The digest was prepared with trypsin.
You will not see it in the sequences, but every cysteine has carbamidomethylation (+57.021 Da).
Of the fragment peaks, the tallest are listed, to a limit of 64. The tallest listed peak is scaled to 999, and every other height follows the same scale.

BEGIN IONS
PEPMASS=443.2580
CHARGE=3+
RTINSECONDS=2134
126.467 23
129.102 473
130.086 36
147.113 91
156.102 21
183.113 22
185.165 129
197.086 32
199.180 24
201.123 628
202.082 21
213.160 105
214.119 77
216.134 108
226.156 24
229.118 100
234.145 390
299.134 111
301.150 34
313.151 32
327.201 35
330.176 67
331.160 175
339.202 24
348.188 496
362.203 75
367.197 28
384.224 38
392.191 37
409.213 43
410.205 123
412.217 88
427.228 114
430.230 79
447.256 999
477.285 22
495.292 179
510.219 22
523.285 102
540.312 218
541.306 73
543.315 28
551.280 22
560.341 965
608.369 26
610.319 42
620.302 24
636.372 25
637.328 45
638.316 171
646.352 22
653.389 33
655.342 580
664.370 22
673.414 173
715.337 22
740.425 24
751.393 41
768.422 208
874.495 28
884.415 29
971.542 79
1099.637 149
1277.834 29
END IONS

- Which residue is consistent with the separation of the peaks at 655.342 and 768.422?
  Taking the difference yields 113.080, in agreement with leucine or isoleucine (L/I), residue mass 113.084.

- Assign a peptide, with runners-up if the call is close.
  1. DIKPSNILVNSK, secure

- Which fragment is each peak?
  [(129.102, "y1-H2O"), (130.086, "y1-NH3"), (147.113, "y1"), (185.165, "internal LV-CO"), (201.123, "a2"), (202.082, "internal SN"), (213.160, "internal LV"), (214.119, "internal VN"), (216.134, "y2-H2O"), (226.156, "internal KP"), (229.118, "b2"), (234.145, "y2"), (299.134, "internal PSN"), (301.150, "internal VNS"), (327.201, "internal LVN"), (330.176, "y3-H2O"), (331.160, "y3-NH3"), (339.202, "b3-H2O"), (348.188, "y3"), (412.217, "internal PSNI"), (427.228, "internal KPSN"), (430.230, "y4-NH3"), (447.256, "y4"), (523.285, "b5-H2O"), (541.306, "b5"), (543.315, "y5-NH3"), (560.341, "y5"), (637.328, "b6-H2O"), (638.316, "b6-NH3"), (655.342, "b6"), (673.414, "y6"), (740.425, "a7"), (751.393, "b7-NH3"), (768.422, "b7"), (874.495, "y8"), (971.542, "y9"), (1099.637, "y10")]

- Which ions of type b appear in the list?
  b2, b5, b6 and b7.

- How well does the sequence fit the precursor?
  Theoretical m/z = 443.2575, thus error = +1.1 ppm.

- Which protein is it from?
  MEK2 (mek2, A0A8S8ZHY0), residues 184 to 195; number of other genes with the same peptide: 1.

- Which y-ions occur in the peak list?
  y1, y2, y3, y4, y5, y6, y8, y9 and y10.